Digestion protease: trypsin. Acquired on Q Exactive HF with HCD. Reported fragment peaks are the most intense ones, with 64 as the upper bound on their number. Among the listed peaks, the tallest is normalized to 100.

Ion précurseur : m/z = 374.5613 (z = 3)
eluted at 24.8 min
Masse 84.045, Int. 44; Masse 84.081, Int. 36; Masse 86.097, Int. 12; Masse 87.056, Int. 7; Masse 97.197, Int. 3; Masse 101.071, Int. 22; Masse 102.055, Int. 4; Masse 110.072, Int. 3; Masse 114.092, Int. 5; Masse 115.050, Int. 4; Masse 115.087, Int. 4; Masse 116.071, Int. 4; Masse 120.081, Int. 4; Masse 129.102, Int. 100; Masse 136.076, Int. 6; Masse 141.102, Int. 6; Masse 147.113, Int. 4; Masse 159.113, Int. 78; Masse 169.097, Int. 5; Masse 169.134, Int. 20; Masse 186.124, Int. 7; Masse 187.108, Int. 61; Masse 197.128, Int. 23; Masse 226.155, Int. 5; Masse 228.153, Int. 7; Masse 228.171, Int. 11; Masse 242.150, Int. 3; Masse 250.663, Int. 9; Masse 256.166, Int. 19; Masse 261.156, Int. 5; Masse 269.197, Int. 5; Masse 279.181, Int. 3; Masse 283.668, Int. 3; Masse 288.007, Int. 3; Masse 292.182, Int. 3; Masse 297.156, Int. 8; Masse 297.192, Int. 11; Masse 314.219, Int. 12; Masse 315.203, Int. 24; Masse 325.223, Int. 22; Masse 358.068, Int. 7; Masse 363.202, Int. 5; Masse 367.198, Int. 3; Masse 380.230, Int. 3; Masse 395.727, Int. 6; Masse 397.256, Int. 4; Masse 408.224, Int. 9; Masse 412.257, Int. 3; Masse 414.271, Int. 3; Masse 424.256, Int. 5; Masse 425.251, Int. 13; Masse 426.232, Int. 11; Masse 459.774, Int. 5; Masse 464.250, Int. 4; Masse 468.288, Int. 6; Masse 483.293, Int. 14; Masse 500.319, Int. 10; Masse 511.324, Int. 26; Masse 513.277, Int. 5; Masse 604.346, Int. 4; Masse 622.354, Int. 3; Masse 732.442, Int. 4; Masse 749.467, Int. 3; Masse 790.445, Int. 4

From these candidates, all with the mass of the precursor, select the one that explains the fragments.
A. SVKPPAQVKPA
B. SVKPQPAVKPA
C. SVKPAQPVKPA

The answer is C. How many b and y ions does each candidate match? 5 for A, 5 for B and 9 for C.

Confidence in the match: 99%
Peak labels:
  84.045 Q-NH3 immonium
  84.081 K-NH3 immonium
  101.071 Q immonium
  159.113 a2
  169.097 b2-H2O
  187.108 b2
  242.150 b5 2+
  256.166 y5 2+
  297.156 int PAQ
  297.192 b3-H2O
  315.203 b3
  325.223 int VKP
  395.727 b8-NH3 2+
  412.257 b4
  414.271 y4
  425.251 int KPAQ
  459.774 b9-NH3 2+
  468.288 b9 2+
  483.293 b5
  511.324 y5
  622.354 y6-NH3
  790.445 b8-NH3